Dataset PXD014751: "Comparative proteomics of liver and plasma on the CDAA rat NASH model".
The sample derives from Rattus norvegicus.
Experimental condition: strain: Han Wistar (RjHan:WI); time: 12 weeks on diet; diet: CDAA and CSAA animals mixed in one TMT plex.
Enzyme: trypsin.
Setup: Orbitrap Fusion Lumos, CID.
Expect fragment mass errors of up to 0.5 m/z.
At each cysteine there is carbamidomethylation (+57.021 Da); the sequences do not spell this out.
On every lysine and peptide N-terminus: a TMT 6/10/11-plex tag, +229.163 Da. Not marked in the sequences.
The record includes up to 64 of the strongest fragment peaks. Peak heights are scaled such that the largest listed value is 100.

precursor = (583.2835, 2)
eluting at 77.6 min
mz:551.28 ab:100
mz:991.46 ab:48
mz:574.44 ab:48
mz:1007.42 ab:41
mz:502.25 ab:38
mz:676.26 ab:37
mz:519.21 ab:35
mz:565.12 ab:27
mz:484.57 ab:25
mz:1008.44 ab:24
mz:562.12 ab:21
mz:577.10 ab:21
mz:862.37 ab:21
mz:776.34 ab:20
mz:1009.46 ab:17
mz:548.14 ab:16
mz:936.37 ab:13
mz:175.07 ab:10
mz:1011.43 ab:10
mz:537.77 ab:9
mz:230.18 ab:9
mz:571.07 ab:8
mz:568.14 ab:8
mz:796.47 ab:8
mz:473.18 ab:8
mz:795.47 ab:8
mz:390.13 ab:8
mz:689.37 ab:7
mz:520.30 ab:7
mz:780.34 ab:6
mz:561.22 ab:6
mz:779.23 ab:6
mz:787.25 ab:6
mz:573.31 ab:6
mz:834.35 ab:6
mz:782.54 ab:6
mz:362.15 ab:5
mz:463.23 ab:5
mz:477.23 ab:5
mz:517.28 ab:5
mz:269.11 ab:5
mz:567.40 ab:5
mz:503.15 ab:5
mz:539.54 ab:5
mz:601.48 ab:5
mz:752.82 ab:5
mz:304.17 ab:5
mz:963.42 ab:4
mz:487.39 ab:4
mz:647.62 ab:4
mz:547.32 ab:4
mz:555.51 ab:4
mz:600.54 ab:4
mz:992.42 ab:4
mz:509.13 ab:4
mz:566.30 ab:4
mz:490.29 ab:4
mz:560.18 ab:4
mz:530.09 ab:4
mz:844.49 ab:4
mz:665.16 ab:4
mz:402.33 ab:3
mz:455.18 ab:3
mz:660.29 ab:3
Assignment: CSAQWER, probability 99%
Modifications: only the fixed ones
Formula: C46[13C]4H77N14[15N]O15S
Precursor mass error: -2.1 ppm
Matched intensity: 31%
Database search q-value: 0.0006
Organism: Rattus norvegicus
Order not shown by the fragments: none
Ion assignments:
b6 991.46
precursor-H2O^2+ 574.44
b4 676.26
b5 862.37
y6 776.34
b3 548.14
y1 175.07
y3-NH3 473.18
b1 390.13
y5 689.37
a5 834.35
a1 362.15
b2 477.23
y2 304.17
a6 963.42
b6 isotope 992.42
y3 490.29